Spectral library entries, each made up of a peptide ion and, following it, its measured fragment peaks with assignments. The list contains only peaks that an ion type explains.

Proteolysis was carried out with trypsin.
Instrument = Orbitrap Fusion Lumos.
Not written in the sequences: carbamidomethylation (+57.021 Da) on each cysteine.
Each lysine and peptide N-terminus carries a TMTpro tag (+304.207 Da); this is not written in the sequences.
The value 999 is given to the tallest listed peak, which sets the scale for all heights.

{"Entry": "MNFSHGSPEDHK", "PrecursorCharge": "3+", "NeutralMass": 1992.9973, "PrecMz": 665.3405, "msms": [[305.215, 253, "whole tag"], [451.320, 999, "y1"], [465.255, 541, "y5^2"], [489.744, 506, "b6^2"], [508.765, 210, "y6^2"], [533.258, 527, "b7^2"], [550.295, 288, "b2"], [588.379, 638, "y2"], [697.371, 355, "b3"], [766.384, 242, "b4-H2O"], [784.398, 371, "b4"], [929.501, 490, "y5"], [1073.563, 220, "y7"]]}
How sure: 99%